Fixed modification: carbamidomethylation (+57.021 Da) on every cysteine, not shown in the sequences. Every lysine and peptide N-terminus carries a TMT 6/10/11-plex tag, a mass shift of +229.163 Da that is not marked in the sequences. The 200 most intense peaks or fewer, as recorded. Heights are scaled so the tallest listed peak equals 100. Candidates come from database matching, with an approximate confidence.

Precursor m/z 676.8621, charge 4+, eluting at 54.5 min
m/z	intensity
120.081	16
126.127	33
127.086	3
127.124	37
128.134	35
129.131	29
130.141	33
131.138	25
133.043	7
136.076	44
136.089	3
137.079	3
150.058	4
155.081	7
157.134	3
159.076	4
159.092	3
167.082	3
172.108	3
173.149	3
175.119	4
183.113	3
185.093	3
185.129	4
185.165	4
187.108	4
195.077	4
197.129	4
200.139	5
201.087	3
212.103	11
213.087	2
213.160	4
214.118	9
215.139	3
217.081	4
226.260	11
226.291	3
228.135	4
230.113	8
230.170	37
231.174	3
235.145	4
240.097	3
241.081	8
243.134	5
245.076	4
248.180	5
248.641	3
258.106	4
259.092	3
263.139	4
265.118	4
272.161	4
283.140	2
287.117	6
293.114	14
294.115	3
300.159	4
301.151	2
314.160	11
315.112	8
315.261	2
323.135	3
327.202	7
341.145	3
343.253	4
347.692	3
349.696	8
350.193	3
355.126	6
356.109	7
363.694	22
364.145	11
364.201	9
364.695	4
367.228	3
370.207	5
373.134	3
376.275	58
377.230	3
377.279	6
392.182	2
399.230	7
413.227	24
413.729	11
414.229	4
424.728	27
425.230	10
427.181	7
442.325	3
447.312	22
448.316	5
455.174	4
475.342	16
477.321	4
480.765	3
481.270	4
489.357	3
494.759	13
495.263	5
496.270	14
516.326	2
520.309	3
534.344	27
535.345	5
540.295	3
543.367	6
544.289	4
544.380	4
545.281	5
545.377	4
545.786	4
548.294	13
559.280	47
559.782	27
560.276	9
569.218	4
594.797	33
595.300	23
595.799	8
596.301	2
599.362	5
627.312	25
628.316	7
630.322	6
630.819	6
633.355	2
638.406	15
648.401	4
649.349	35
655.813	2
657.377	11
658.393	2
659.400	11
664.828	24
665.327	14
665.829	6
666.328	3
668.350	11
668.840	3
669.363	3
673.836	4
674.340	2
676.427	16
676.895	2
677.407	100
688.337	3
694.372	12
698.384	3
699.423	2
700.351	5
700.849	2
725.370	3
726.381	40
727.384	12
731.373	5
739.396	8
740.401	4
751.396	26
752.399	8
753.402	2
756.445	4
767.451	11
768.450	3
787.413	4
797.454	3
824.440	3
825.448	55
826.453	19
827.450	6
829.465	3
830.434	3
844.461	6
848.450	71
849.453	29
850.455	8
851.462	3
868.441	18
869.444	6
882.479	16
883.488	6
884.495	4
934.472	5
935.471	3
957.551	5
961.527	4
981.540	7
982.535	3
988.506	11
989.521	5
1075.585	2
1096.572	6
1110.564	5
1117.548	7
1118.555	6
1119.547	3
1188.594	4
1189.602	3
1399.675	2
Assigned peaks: 376.275 is y1 +K, 447.312 is y2 +A, 534.344 is y3 +S, 694.372 is y4 +C, 347.692 is y4^2, 751.396 is y5 +G, 848.450 is y6 +P, 424.728 is y6^2, 961.527 is y7 +L, 481.270 is y7^2, 1075.585 is y8 +N, 367.228 is b1 +H, 496.270 is b2 +E, 248.641 is b2^2, 627.312 is b3 +M, 314.160 is b3^2, 726.381 is b4 +V, 363.694 is b4^2, 825.448 is b5 +V, 413.227 is b5^2, 988.506 is b6 +Y, 494.759 is b6^2, 1117.548 is b7 +E, 559.280 is b7^2, 1188.594 is b8 +A, 594.797 is b8^2, 630.322 is b9^2 +A, 673.836 is b10^2 +S, 830.434 is y6-H2O, 1096.572 is y19-NH3^2, 664.828 is b10-H2O^2, 1399.675 is b11-H2O, 700.351 is b11-H2O^2, 698.384 is a4, 797.454 is a5, 127.086 is internal PG-CO, 155.081 is internal PG, 157.134 is internal AI-CO, 159.076 is internal AS, 185.129 is internal AI, 185.165 is internal IV-CO, 200.139 is internal NL-CO, 201.087 is internal EA, 212.103 is internal AAS-H2O, 213.160 is internal IV, 214.118 is internal VN, 228.135 is internal NL, 230.113 is internal AAS, 235.145 is internal VY-CO, 263.139 is internal VY, 265.118 is internal YE-CO, 272.161 is internal SAI, 293.114 is internal YE, 301.151 is internal AASA, 315.112 is internal PGC, 327.202 is internal IVN, 392.182 is internal VYE, 133.043 is Imm-C(cam), 136.076 is Imm-Y, 230.170 is whole tag, 126.127 is tag reporter, 127.124 is tag reporter, 128.134 is tag reporter, 129.131 is tag reporter, 130.141 is tag reporter, 131.138 is tag reporter, 137.079 is Imm-Y isotope, 231.174 is whole tag isotope, 294.115 is internal YE isotope, 377.279 is y1 isotope, 413.729 is b5^2 isotope, 414.229 is b5^2 2nd isotope, 425.230 is y6^2 isotope, 448.316 is y2 isotope, 495.263 is b6^2 isotope, 535.345 is y3 isotope, 559.782 is b7^2 isotope, 595.300 is b8^2 isotope, 595.799 is b8^2 2nd isotope, 596.301 is b8^2 3rd isotope, 628.316 is b3 isotope, 630.819 is b9^2 isotope, 665.327 is b10-H2O^2 isotope, 665.829 is b10-H2O^2 2nd isotope, 666.328 is b10-H2O^2 3rd isotope, 674.340 is b10^2 isotope, 700.849 is b11-H2O^2 isotope, 727.384 is b4 isotope, 752.399 is y5 isotope, 753.402 is y5 2nd isotope, 826.453 is b5 isotope, 827.450 is b5 2nd isotope, 849.453 is y6 isotope, 850.455 is y6 2nd isotope, 851.462 is y6 3rd isotope, 1118.555 is b7 isotope, 1189.602 is b8 isotope
Peptide call: HEMVVYEAASAIVNLPGCSAK
Estimated probability: 99%
Mods: only the fixed ones
Molecular formula: C113[13C]8H196N28[15N]2O35S2
Theoretical neutral mass: 2703.4130 Da
Precursor error: +2.3 ppm
Backbone bonds with an ion: 18 of 20
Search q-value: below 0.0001
Species: Homo sapiens
Observed mass: 2703.419 Da
Residues whose order the peaks leave open: A11-V13

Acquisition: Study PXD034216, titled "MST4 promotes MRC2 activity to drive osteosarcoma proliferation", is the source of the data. organism=Homo sapiens. Sample details: strain: SaOS-2; material: osteosarcoma cells; tmt mix: MST4 overexpression and empty vector control, three replicates each. Proteolysis was carried out with trypsin. Instrument: Orbitrap Fusion; fragmentation: HCD.